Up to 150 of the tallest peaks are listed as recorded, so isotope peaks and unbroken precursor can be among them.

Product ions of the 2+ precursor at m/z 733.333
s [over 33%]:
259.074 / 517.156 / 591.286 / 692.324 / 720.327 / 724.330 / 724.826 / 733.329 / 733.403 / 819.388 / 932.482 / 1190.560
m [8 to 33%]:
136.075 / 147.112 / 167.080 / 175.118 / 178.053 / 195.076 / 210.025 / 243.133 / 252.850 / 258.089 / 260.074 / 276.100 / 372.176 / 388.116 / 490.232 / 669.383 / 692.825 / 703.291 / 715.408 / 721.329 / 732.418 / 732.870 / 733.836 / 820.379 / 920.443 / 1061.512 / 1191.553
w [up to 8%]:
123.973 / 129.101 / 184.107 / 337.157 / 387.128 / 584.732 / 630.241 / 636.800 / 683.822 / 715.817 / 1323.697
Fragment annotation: 175.118 y1 | 243.133 int. EL | 258.089 b2-H2O | 259.074 b2-NH3 | 276.100 b2 | 372.176 int. EEL | 387.128 b3-H2O | 388.116 b3-NH3 | 490.232 y4 | 517.156 b4-NH3 | 591.286 y5 | 630.241 b5-NH3 | 703.291 y6-NH3 | 720.327 y6 | 721.329 y6 M+1 | 724.330 parent-H2O^2 | 724.826 parent-H2O^2 M+1 | 733.329 parent^2 | 733.836 parent^2 M+1 | 819.388 y7 | 932.482 y8 | 1061.512 y9 | 1190.560 y10 | 1191.553 y10 M+1
Sequence: QM[+15.9949]EELVETNNSR, 0.99
Mods: oxidation on M2
Chemical formula: C57H96N18O25S
Monoisotopic mass: 1464.6515 Da
Intensity explained: 64%
Bond coverage: 8 of 11
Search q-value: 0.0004
Protein match: Aminoadipic semialdehyde synthase (aass, Q54P64)
Protein positions: 308-319
Species: Dictyostelium discoideum
Precursor neutral mass: 1464.651 Da
Order not shown by the fragments: Q1-M2, N9-S11

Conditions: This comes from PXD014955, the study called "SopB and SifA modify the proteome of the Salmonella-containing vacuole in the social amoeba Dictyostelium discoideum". Organisms in this study: Dictyostelium discoideum and Salmonella enterica subsp. enterica serovar Typhimurium str. 14028S. The study asks how the Salmonella Typhimurium effectors SopB and SifA remodel the Salmonella-containing vacuole in the amoeba Dictyostelium discoideum. Fractions enriched in the vacuoles were isolated from amoebae infected with wild-type, sopB or sifA bacteria and analysed by gel-fractionated shotgun proteomics. Sample conditions: fraction: gel slice 3. Proteins were proteolysed with trypsin. The instrument in this experiment was Q Exactive; ions were fragmented by HCD.